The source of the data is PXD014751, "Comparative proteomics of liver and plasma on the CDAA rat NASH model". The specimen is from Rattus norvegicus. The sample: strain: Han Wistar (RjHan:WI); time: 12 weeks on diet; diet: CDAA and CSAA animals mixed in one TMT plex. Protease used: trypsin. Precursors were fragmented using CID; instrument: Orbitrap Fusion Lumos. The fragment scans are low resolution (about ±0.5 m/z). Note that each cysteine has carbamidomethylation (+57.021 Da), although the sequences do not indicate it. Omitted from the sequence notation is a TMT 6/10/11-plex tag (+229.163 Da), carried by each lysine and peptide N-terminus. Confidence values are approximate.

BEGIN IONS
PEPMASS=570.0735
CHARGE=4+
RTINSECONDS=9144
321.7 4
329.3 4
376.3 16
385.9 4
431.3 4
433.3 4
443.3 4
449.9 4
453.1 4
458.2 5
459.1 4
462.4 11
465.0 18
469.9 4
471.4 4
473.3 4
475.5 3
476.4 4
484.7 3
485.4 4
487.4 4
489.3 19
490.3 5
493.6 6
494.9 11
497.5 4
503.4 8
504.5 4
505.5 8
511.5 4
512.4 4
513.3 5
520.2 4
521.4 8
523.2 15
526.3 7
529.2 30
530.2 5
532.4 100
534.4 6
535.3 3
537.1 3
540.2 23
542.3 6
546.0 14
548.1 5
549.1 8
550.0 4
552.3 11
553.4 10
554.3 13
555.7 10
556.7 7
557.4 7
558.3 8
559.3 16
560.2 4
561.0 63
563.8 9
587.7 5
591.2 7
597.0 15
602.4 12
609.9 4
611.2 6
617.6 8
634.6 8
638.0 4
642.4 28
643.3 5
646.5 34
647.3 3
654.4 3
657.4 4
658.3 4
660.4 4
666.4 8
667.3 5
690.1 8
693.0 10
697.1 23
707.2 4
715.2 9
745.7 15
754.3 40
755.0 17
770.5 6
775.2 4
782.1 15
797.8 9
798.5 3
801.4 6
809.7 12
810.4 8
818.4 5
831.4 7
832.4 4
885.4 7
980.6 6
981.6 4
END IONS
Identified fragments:
- y_1 +K, 376.3
- y_2 +L, 489.3
- y_3 +L, 602.4
- y_7^2, 552.3
- y_9^2 +GM, 646.5
- y_10^2 +T, 697.1
- y_10^3, 465.0
- y_11^2 +D, 754.3
- y_11^3, 503.4
- y_12^3 +Q, 546.0
- b_3 +LDA, 529.2
- b_4 +L, 642.4
- b_5 +Q, 770.5
- b_6 +D, 885.4
- b_12^2, 782.1
- y_2 M+1, 490.3
- b_3 M+1, 530.2
- b_4 M+1, 643.3
Plausible peptides:
1) LDALQDTGMNHHLLLK - 99%
Calculated monoisotopic mass: 2276.2717 Da; Error: -3.0 ppm; Intensity explained: 30%; Bond coverage: 10 of 15; Taxon: Rattus norvegicus; Order not fixed by the main ion series: L1-A3, G8-M9, N10-H12